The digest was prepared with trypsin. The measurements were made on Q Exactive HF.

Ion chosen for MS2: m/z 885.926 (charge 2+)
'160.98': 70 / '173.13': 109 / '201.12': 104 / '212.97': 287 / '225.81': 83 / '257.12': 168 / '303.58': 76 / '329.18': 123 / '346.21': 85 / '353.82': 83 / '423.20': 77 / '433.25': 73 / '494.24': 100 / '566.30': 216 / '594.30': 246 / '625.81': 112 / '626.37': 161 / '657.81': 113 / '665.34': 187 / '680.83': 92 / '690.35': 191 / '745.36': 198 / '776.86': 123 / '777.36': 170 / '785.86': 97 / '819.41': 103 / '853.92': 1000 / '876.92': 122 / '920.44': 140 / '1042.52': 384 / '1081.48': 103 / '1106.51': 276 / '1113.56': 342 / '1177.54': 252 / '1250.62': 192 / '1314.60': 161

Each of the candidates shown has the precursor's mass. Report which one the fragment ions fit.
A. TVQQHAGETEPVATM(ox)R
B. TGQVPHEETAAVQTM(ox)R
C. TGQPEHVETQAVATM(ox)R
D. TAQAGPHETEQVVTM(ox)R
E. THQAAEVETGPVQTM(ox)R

Option A, TVQQHAGETEPVATM(ox)R.

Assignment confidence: 99%
Peak assignments: 423.20 = y3, 494.24 = y4, 690.35 = y6, 819.41 = y7, 920.44 = y8, 1106.51 = y10, 1177.54 = y11, 1314.60 = y12, 657.81 = y12^2+, 785.86 = y14^2+, 201.12 = b2, 329.18 = b3, 594.30 = b5, 665.34 = b6, 1081.48 = b10, 625.81 = y12-CH4SO^2+, 776.86 = y14-H2O^2+, 777.36 = y14-NH3^2+, 173.13 = a2, 566.30 = a5, 853.92 = p-CH4SO^2+, 876.92 = p-H2O^2+, 257.12 = int QQ